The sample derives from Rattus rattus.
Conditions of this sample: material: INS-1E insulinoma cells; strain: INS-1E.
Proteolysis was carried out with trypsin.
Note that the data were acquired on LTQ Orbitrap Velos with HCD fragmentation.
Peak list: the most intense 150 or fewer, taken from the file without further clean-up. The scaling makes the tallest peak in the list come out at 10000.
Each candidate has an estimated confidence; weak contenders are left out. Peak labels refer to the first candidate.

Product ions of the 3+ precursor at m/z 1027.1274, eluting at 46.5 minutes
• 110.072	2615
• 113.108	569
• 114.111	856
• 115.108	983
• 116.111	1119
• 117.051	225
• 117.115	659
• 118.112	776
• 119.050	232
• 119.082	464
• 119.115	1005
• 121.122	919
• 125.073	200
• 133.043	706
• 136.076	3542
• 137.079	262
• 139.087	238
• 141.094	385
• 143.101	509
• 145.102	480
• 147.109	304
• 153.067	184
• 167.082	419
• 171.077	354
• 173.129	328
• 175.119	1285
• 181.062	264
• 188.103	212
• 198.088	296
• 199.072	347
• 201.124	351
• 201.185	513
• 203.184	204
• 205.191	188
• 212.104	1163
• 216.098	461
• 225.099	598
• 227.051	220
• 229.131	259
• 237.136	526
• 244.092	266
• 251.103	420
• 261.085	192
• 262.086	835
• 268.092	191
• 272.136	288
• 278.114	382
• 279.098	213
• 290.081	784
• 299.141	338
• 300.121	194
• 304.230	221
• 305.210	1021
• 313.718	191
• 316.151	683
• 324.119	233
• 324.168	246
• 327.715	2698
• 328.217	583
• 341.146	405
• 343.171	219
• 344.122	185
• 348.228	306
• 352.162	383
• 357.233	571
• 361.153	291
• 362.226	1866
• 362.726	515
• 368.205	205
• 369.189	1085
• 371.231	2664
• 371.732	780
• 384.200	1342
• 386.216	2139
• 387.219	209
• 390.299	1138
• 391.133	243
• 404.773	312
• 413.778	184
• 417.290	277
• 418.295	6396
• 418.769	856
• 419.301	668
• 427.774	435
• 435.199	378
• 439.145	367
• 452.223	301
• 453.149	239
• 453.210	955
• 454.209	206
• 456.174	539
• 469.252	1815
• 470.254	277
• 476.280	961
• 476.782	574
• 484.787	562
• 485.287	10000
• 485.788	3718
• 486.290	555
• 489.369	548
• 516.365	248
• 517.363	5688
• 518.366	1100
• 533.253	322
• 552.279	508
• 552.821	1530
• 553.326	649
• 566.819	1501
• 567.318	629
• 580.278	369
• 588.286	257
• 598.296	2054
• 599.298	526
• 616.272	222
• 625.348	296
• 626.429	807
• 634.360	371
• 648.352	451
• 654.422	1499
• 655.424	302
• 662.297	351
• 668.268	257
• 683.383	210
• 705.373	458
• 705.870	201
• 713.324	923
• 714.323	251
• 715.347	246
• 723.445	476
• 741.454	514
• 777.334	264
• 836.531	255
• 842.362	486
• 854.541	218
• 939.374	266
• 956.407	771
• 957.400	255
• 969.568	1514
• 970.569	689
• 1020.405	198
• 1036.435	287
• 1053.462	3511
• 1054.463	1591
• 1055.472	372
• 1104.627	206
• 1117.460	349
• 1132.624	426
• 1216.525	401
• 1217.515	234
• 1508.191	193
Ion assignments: 175.12 (y1), 386.22 (y3), 533.25 (y4), 662.30 (y5), 1020.41 (y8), 1117.46 (y9), 418.30 (b1), 517.36 (b2), 654.42 (b3), 327.72 (b3^2), 741.45 (b4), 371.23 (b4^2), 854.54 (b5), 427.77 (b5^2), 969.57 (b6), 485.29 (b6^2), 1132.62 (b7), 566.82 (b7^2), 648.35 (b8^2), 705.37 (b9^2), 272.14 (y2-17), 368.21 (y3-18), 369.19 (y3-17), 469.25 (y4-64), 598.30 (y5-64), 713.32 (y6-64), 842.36 (y7-64), 956.41 (y8-64), 1053.46 (y9-64), 1216.53 (y10-64), 723.45 (b4-18), 362.23 (b4-18^2), 836.53 (b5-18), 418.77 (b5-18^2), 476.28 (b6-18^2), 390.30 (a1), 489.37 (a2), 626.43 (a3), 1104.63 (a7), 173.13 (int(SL-28)), 188.10 (int(NT-28)), 198.09 (int(NT-18)), 201.12 (int(SL)), 212.10 (int(PN)), 216.10 (int(NT)), 225.10 (int(HS)), 237.14 (int(VH)), 244.09 (int(NE)), 251.10 (int(DY-28)), 262.09 (int(TC[+57.0215])), 278.11 (int(YN)), 279.10 (int(DY)), 290.08 (int(C[+57.0215]E)), 316.15 (int(SLD)), 324.17 (int(VHS)), 341.15 (int(PNE)), 391.13 (int(TC[+57.0215]E)), 453.15 (int(C[+57.0215]EY)), 453.21 (int(HSLD)), 456.17 (int(PNED)), 110.07 (Imm-H), 133.04 (Imm-C(cam)), 136.08 (Imm-Y), 305.21 (tag ion), 113.11 (tag reporter), 114.11 (tag reporter), 115.11 (tag reporter), 116.11 (tag reporter), 117.12 (tag reporter), 118.11 (tag reporter), 119.12 (tag reporter), 121.12 (tag reporter), 137.08 (Imm-Y+i), 328.22 (b3^2+i), 362.73 (b4-18^2+i), 371.73 (b4^2+i), 387.22 (y3+i), 419.30 (b1+i), 454.21 (int(HSLD)+i), 470.25 (y4-64+i), 476.78 (b6-18^2+i), 485.79 (b6^2+i), 486.29 (b6^2+2i), 518.37 (b2+i), 567.32 (b7^2+i), 599.30 (y5-64+i), 655.42 (b3+i), 705.87 (b9^2+i), 714.32 (y6-64+i), 957.40 (y8-64+i), 970.57 (b6+i), 1054.46 (y9-64+i), 1055.47 (y9-64+2i), 1217.52 (y10-64+i)
Peptide matches:
* [+304.2054]-IVHSLDYYNTC[+57.0215]EYPNEDEM[+15.9949]PNR [99%]
Calculated monoisotopic mass: 3078.3642 Da
Matched intensity: 83%
Protein: Arsenite-resistance protein 2 (Srrt, A0A8I6AM26)
Location: 617-638
Order not shown by the fragments: T10-Y13, N15-D17, P20-N21